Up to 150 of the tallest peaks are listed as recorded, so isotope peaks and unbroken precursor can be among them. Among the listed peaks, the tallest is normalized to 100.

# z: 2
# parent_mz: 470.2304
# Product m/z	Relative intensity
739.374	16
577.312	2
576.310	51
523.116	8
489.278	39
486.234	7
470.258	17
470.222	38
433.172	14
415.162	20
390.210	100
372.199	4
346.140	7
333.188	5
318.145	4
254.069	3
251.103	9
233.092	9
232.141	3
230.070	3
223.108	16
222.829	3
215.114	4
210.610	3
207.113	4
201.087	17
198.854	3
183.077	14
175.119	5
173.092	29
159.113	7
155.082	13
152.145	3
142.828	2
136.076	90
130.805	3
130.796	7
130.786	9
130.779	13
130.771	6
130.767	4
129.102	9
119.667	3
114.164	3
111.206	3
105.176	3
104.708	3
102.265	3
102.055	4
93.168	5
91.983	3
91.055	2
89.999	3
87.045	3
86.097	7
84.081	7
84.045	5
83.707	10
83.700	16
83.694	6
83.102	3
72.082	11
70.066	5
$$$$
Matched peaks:
175.12,y1
232.14,y2
333.19,y3
390.21,y4
489.28,y5
576.31,y6
739.37,y7
201.09,b2
215.11,y2-NH3
372.20,y4-H2O
183.08,b2-H2O
346.14,b3-H2O
433.17,b4-H2O
102.06,a1
173.09,a2
223.11,int YS-CO
233.09,int YS-H2O
251.10,int YS
72.08,immonium V
84.05,immonium E-H2O
136.08,immonium Y
577.31,y6 isotope
Proposed sequence: EAYSVGTGR (very high)
Modified residues: none; Formula: C39H62N12O15; Calculated mass: 938.4458 Da; Precursor mass error: +0.5 ppm; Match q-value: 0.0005; Protein's organism: Homo sapiens; Observed mass: 938.446 Da; Order taken from the database: E1-A2

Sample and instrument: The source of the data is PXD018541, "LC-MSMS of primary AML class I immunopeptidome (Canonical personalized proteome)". Sampled organism(s): Homo sapiens. Recorded for this sample: material: leukemic blasts; clinical group: acute myeloid leukemia; extract: MHC class I peptides. There was no protease digestion in this experiment. Measured on Q Exactive HF.